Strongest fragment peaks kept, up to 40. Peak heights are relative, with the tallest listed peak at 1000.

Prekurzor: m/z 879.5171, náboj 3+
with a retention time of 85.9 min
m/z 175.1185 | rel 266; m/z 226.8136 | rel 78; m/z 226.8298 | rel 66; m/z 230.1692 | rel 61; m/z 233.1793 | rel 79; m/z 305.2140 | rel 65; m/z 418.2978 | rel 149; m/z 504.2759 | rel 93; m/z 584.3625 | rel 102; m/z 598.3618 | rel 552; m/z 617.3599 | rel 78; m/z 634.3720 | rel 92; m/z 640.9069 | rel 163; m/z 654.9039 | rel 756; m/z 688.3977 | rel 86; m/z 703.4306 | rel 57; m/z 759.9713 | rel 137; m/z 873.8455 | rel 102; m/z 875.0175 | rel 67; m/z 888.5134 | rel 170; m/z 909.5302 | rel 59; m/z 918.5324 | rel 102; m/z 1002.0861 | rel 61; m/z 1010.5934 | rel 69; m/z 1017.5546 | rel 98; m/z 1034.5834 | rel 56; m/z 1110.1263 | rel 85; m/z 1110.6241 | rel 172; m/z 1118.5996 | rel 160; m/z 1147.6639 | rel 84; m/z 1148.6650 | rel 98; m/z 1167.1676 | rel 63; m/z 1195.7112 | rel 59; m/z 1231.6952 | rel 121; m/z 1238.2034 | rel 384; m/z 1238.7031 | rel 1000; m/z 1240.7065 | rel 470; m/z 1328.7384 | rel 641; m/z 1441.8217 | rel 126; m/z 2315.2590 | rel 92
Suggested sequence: [TMTpro]-LSEK[TMTpro]ELPLTESLALTIDR
ID confidence: 99%
Not ruled out: none close
Mass error: +0.1 ppm | Matched intensity: 61% | Backbone bonds with an ion: 13 of 17 | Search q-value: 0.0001 | Measured neutral mass: 2635.529 Da | Residues whose order the peaks leave open: S2-E3, K4-E5, T15-D17
Matched peaks:
m/z 175.1185 | rel 266 | annotation y1; m/z 226.8136 | rel 78 | annotation unassigned; m/z 226.8298 | rel 66 | annotation unassigned; m/z 230.1692 | rel 61 | annotation unassigned; m/z 233.1793 | rel 79 | annotation unassigned; m/z 305.2140 | rel 65 | annotation whole tag; m/z 418.2978 | rel 149 | annotation b1; m/z 504.2759 | rel 93 | annotation y4; m/z 584.3625 | rel 102 | annotation unassigned; m/z 598.3618 | rel 552 | annotation b5(2+); m/z 617.3599 | rel 78 | annotation y5; m/z 634.3720 | rel 92 | annotation b3; m/z 640.9069 | rel 163 | annotation unassigned; m/z 654.9039 | rel 756 | annotation b6(2+); m/z 688.3977 | rel 86 | annotation y6; m/z 703.4306 | rel 57 | annotation b7(2+); m/z 759.9713 | rel 137 | annotation b8(2+); m/z 873.8455 | rel 102 | annotation prec-17(3+); m/z 875.0175 | rel 67 | annotation b10(2+); m/z 888.5134 | rel 170 | annotation y8; m/z 909.5302 | rel 59 | annotation b11-18(2+); m/z 918.5324 | rel 102 | annotation b11(2+); m/z 1002.0861 | rel 61 | annotation y15(2+); m/z 1010.5934 | rel 69 | annotation b13(2+); m/z 1017.5546 | rel 98 | annotation y9; m/z 1034.5834 | rel 56 | annotation unassigned; m/z 1110.1263 | rel 85 | annotation y17(2+); m/z 1110.6241 | rel 172 | annotation y17(2+) iso1; m/z 1118.5996 | rel 160 | annotation y10; m/z 1147.6639 | rel 84 | annotation unassigned; m/z 1148.6650 | rel 98 | annotation unassigned; m/z 1167.1676 | rel 63 | annotation unassigned; m/z 1195.7112 | rel 59 | annotation b5; m/z 1231.6952 | rel 121 | annotation y11; m/z 1238.2034 | rel 384 | annotation unassigned; m/z 1238.7031 | rel 1000 | annotation unassigned; m/z 1240.7065 | rel 470 | annotation unassigned; m/z 1328.7384 | rel 641 | annotation y12; m/z 1441.8217 | rel 126 | annotation y13; m/z 2315.2590 | rel 92 | annotation unassigned

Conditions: The protease here was trypsin. The data come from Orbitrap Fusion Lumos.